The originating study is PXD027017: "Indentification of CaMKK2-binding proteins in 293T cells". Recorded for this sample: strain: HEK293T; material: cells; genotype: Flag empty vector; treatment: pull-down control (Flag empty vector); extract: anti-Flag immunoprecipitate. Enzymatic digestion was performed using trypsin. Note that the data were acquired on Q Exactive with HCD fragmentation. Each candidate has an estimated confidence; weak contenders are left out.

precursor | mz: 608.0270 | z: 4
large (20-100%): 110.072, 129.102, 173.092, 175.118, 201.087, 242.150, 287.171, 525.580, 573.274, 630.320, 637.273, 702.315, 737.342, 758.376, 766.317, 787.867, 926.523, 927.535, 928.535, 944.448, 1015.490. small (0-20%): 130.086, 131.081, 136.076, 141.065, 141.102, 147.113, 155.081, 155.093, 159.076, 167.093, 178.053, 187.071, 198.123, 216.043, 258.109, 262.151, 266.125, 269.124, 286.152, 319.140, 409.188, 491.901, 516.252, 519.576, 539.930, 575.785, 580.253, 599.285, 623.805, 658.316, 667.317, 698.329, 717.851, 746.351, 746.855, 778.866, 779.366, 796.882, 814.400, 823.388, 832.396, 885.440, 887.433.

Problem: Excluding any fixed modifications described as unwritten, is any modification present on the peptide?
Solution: Yes. The peptide carries the following: oxidation on M22.

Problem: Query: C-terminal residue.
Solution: Arginine (R)

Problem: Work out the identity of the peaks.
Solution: y1 +R = 175.118 | y2 +S = 262.151 | y3 +M[Oxidation] = 409.188 | y5 +GN = 580.253 | y6 +G = 637.273 | y6(2+) = 319.140 | y7 +E = 766.317 | b2 +ER = 286.152 | b8 = 814.400 | b12(2+) = 623.805 | b13(2+) +S = 667.317 | b14(2+) +T = 717.851 | b15(2+) +G = 746.351 | b16(2+) +T = 796.882 | b17(2+) +A = 832.396 | y5-64 = 516.252 | y6-64 = 573.274 | y7-64 = 702.315 | b2-17 = 269.124 | b13-18(2+) = 658.316 | b15-18(2+) = 737.342 | b16-18(2+) = 787.867 | b17-18(2+) = 823.388 | internal AEG = 258.109 | imm(H) = 110.072 | b15(2+) iso1 = 746.855

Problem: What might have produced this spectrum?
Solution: ERPSGSSLHTHGSTGTAEGGNM[Oxidation]SR [confident]

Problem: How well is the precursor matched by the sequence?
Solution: With a calculated m/z of 608.0269, the error comes to +0.1 ppm.

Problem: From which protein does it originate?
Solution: BTB/POZ domain-containing protein KCTD15 (KCTD15, Q96SI1), residues 6 to 29.

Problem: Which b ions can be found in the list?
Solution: b2, b8, b12, b13, b14, b15, b16 and b17.

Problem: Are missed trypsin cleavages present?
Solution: None.